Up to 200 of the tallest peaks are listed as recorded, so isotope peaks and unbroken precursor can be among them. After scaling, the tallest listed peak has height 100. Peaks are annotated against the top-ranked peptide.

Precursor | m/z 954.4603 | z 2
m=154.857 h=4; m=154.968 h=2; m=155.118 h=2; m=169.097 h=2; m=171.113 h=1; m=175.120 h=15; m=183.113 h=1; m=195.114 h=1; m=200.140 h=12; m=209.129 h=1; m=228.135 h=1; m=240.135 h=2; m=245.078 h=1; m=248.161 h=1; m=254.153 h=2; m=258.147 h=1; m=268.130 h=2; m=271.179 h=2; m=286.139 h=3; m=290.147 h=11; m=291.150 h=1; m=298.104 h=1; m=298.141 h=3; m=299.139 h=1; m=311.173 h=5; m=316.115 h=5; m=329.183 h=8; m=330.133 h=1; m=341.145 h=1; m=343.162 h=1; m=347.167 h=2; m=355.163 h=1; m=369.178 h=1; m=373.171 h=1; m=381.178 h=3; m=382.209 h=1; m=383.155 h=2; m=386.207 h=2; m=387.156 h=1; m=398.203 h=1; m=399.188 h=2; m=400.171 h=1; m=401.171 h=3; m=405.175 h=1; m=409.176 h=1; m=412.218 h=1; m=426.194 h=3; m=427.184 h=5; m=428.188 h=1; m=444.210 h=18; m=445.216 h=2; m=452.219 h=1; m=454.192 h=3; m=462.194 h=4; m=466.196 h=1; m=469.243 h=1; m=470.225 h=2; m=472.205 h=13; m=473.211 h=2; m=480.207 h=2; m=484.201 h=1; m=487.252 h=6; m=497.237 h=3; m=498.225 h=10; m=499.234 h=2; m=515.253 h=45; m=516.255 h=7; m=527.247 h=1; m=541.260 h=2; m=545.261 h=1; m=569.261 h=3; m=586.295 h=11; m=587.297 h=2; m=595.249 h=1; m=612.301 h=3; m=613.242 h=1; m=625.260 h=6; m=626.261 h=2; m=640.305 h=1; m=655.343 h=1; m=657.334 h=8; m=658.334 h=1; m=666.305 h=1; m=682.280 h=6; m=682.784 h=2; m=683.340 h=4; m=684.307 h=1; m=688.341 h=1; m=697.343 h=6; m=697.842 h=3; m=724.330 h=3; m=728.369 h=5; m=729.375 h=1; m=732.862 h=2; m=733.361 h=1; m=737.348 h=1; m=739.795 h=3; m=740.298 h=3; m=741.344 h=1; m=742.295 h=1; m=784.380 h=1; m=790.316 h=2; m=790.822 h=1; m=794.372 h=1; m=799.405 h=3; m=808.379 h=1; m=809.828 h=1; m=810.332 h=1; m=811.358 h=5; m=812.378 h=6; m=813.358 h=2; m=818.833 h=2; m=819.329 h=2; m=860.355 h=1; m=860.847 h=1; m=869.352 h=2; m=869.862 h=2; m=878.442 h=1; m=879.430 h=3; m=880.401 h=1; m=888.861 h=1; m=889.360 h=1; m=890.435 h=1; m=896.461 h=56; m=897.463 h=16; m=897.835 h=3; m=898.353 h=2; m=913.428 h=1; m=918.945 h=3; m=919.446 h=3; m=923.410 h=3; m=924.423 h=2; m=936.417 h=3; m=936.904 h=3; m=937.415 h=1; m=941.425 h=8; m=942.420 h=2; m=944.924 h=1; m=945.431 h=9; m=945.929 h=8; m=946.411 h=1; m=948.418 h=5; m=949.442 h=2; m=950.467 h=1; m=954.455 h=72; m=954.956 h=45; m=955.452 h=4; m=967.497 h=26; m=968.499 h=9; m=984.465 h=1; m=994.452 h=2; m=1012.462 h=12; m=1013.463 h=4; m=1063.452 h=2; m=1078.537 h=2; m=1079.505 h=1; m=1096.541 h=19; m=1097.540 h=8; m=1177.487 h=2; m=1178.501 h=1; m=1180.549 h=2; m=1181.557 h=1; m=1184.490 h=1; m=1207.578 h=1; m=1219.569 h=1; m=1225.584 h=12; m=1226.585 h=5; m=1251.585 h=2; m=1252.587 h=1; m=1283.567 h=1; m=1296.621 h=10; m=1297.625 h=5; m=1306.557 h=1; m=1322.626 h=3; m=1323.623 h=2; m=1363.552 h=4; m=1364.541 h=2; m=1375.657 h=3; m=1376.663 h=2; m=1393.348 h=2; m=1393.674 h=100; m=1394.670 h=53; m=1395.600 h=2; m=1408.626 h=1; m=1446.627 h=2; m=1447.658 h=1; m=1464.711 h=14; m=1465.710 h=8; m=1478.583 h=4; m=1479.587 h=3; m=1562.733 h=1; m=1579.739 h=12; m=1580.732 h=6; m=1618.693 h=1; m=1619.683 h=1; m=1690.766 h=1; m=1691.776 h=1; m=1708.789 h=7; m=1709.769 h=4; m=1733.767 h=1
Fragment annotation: 1393.67 b15; 954.46 parent(2+); 896.46 y10; 1394.67 b15 13C; 954.96 parent(2+) 13C; 515.25 b5; 967.50 y11; 1096.54 y12; 444.21 b4; 897.46 y10 13C; 175.12 y1; 1464.71 y16; 1012.46 b10; 1225.58 y13; 200.14 b2; 1579.74 y17; 290.15 y2; 586.30 y6; 1296.62 y14; 498.23 b5-17; 968.50 y11 13C; 329.18 b3; 657.33 y7; 1465.71 y16 13C; 1097.54 y12 13C; 941.43 b9; 1708.79 y18; 516.26 b5 13C; 812.38 b8; 487.25 a5; 1580.73 y17 13C; 728.37 y8; 1297.63 y14 13C; 1226.59 y13 13C; 311.17 b3-18; 316.12 internal-EDA; 427.18 b4-17; 1013.46 b10 13C; 683.34 b7; 955.45 parent(2+) 13C2; 298.14 internal-PAE; 918.95 y19(2+); 401.17 internal-AEEA; 1322.63 b14; 497.24 b5-18; 799.41 y9; 919.45 y19(2+) 13C; 879.43 y10-17; 1375.66 b15-18; 923.41 b9-18; 612.30 b6; 942.42 b9 13C; 994.45 b10-18; 1251.59 b13; 1323.62 b14 13C; 169.10 internal-AP; 240.14 internal-APA; 732.86 y16(2+); 445.22 b4 13C; 347.17 y3; 1180.55 b12; 1376.66 b15-18 13C; 587.30 y6 13C; 1078.54 y12-18; 984.47 a10; 729.38 y8 13C; 355.16 internal-DAPA; 794.37 b8-18; 330.13 internal-AEE; 655.34 a7; 245.08 internal-ED; 1207.58 y13-18; 373.17 internal-KED; 369.18 internal-APAE; 658.33 y7 13C; 382.21 internal-PAAAA; 1252.59 b13 13C; 733.36 y16(2+) 13C; 1690.77 y18-18; 913.43 a9; 737.35 b16-17(2+); 1691.78 y18-18 13C; 666.31 b7-17; 183.11 b2-17; 291.15 y2 13C; 428.19 b4-17 13C; 258.15 internal-KE; 1079.51 y12-17; 1181.56 b12 13C; 950.47 y11-17; 298.10 internal-EDA-18; 341.15 internal-PAGD; 640.31 y7-17
Interpretation: AKEDAPAEEAPAAAAPAGDR
Estimated probability: 0.99
PTMs: none | Share of listed intensity explained: 78% | Cleavages seen: 18 of 19 | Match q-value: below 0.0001 | Source protein: Myosin regulatory light chain 2 (Q1HPS0) | Protein positions: 13-32 | Protein's organism: Bombyx mori | Residues the ladder does not order: P16-A17

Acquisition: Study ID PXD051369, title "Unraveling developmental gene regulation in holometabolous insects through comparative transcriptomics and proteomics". The sample analysed here came from Bombyx mori. The sample: material: whole animal; time: pupa, day 3 post-pupation; stage: pupa. The digestion used trypsin. Instrument and fragmentation method: Orbitrap Exploris 480, HCD.